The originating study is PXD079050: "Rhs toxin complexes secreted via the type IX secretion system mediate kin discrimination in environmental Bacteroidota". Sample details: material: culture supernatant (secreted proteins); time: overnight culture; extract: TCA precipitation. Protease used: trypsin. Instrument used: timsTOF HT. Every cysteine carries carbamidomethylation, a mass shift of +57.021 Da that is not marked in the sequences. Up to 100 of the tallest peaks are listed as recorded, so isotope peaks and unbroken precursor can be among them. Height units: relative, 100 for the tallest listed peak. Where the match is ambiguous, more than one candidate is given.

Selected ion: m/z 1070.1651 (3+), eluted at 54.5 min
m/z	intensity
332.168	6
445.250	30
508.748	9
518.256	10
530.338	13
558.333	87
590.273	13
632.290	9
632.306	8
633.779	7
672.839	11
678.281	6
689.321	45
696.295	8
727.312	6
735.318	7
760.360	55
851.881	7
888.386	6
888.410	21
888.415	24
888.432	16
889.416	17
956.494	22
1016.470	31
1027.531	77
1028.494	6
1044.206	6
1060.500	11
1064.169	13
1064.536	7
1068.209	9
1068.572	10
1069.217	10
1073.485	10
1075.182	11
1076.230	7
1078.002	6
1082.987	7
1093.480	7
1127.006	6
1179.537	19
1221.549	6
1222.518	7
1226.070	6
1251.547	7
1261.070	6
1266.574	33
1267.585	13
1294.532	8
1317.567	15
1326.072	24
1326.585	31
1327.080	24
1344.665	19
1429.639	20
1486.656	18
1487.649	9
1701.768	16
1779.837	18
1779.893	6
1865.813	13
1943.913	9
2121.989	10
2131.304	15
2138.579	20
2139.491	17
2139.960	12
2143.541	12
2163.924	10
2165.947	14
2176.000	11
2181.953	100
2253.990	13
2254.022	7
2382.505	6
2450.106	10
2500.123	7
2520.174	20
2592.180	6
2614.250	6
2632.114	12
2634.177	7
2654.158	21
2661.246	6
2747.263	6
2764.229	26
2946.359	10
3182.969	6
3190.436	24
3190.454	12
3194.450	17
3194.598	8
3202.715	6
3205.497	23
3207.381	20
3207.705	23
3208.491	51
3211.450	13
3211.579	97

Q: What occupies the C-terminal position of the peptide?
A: It is lysine (K).

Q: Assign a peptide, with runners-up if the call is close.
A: M(+15.99)IALLPDWAPGYYSQGYSYQQAGNNDAAK
Reliability: firm

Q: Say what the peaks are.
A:
b3	332.168
b4	445.250
y10^2+	508.748
y5	518.256
a5	530.338
b5	558.333
y11^2+	590.273
y6	632.306
y12^2+	633.779
y7	689.321
y14-NH3^2+	735.318
y8	760.360
y9	888.415
y9 isotope	889.416
b8	956.494
y10	1016.470
b9	1027.531
precursor-H2O^3+	1064.169
y20-NH3^2+	1082.987
y21^2+	1127.006
y11	1179.537
y12	1266.574
y12 isotope	1267.585
y24-NH3^2+	1317.567
y24^2+	1326.072
y24^2+ isotope	1326.585
y24^2+ 2nd isotope	1327.080
b12	1344.665
y13	1429.639
y14	1486.656
y14 isotope	1487.649
y16	1701.768
b16	1779.837
y20-H2O	2163.924
b19-NH3	2176.000
y20	2181.953
b22	2520.174
y25	2764.229
precursor	3208.491